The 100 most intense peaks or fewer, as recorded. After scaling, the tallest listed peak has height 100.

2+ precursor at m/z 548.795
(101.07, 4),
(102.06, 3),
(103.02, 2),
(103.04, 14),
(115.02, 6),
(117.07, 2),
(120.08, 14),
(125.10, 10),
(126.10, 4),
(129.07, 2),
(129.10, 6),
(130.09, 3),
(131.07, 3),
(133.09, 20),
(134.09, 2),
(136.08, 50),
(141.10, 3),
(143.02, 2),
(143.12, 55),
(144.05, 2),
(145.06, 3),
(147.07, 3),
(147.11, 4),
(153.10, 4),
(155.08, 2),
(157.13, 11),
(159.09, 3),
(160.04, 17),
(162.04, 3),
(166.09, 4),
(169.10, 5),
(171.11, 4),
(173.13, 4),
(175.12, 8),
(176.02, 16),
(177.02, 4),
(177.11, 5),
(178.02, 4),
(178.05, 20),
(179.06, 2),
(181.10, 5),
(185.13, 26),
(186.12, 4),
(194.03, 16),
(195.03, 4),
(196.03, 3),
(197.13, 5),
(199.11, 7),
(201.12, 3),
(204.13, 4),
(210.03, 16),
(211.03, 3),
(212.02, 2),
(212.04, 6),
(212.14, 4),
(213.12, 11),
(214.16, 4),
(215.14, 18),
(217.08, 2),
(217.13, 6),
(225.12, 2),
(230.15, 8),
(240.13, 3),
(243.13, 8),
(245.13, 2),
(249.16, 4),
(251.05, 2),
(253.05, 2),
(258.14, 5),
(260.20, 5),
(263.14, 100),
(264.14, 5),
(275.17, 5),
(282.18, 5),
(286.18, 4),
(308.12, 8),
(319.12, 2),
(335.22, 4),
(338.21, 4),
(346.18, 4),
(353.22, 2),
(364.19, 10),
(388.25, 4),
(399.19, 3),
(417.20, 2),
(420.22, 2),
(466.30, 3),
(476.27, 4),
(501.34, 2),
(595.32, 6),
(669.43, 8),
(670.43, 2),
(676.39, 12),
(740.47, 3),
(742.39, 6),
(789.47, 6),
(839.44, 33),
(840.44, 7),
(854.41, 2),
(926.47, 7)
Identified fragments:
mz,ion
136.08,imm(Y)
676.39,y_6
308.12,b_3
789.47,y_7
129.10,y_1-H2O
260.20,y_2
286.18,y_5-H2O^2
147.11,y_1
476.27,y_4
145.06,b_2
130.09,y_1-NH3
102.06,imm(E)
117.07,a_2
Putative IDs:
1. SGYLSLSELK - high, 90%
Modified residues: none; Elemental formula: C49H81N11O17; Theoretical neutral mass: 1095.5812 Da; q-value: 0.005; Measured neutral mass: 1095.575 Da

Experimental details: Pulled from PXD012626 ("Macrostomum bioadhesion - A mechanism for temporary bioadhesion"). The sample under study is from Macrostomum lignano. Sample conditions: strain: DV1; material: adhesive footprints. Proteolysis: trypsin. Fragmentation was carried out by HCD, with Q Exactive as the instrument.